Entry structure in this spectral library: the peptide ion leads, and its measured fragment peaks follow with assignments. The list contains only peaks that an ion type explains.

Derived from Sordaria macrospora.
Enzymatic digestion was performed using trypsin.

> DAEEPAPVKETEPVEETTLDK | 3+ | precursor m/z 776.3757
169.097 8 int PA
169.133 18 int PV-CO
187.071 47 b2
197.128 12 int PV
201.086 3 int AE
213.086 3 int ET-H2O
231.097 5 int ET
241.082 15 int EE-H2O
259.093 23 int EE
262.140 8 y2
266.149 3 int PAP
288.120 3 a3
298.102 3 b3-H2O
316.113 37 b3
325.223 13 int PVK
326.171 5 int EPV
365.217 6 int PAPV
375.222 5 y3
427.142 1 b4-H2O
445.157 12 b4
454.265 5 int PVKE
455.211 2 int EPVE
476.263 6 y4
488.233 2 int KETE
493.313 3 int PAPVK
556.256 2 int PVEET
577.320 11 y5
613.242 1 b6
684.355 17 int PVKETE
706.364 8 y6
809.353 1 b8
817.396 3 y7-H2O
835.406 44 y7
849.424 1 y15-NH3++
933.464 2 y17-NH3++
934.469 16 y8
941.976 8 y17++
997.994 5 y18-NH3++
1014.483 1 y9-NH3
1031.524 100 y9
1048.509 2 b10-H2O
1066.497 3 b10
1142.559 2 y10-H2O
1150.544 2 b11-NH3
1160.567 9 y10
1167.542 2 b11
1261.607 15 y11
1279.556 2 b12-NH3
1296.603 16 b12
1372.634 3 y12-H2O
1390.662 21 y12
1518.748 5 y13
1519.745 7 y13 M+1
1714.874 22 y15
1785.889 4 y16
P(correct): 0.99